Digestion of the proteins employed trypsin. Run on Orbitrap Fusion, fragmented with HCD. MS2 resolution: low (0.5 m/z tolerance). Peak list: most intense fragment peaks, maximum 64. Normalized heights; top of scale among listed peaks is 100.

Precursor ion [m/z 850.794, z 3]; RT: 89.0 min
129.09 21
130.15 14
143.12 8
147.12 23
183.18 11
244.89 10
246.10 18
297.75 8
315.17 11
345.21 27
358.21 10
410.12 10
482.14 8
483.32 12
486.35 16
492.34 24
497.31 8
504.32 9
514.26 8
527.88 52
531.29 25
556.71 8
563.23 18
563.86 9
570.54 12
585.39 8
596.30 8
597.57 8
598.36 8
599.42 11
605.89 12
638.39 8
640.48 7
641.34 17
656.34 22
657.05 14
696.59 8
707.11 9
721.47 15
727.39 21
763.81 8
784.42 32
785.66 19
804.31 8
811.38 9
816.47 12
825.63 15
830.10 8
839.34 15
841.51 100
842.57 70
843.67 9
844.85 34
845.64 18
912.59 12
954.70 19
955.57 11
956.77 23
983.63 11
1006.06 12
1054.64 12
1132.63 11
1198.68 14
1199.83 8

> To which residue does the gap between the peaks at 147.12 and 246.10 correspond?
gap=98.98; residue=valine (V); residue mass=99.07

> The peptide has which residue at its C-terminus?
Lysine (K).

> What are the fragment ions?
ion	m/z
y1 +K	147.12
y2 +V	246.10
y3 +V	345.21
y4 +W	531.29
y6 +PV	727.39
y7 +G	784.42
y8 +G	841.51
y11 +DEL	1198.68
b11 2+	570.54
b12 2+ +A	605.89
b13 2+ +A	641.34
b19 2+	912.59
b7-H2O	721.47
a2 or y1-H2O	129.09
p-H2O 3+	844.85
y8 iso1	842.57
y11 iso1	1199.83

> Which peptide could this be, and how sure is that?
GVPIFKPEEAAAAADELGGPVWVVK [99%]

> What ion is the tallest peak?
The identity of the m/z 841.51 peak is y8: the last 8 residues (GGPVWVVK), charge 1+.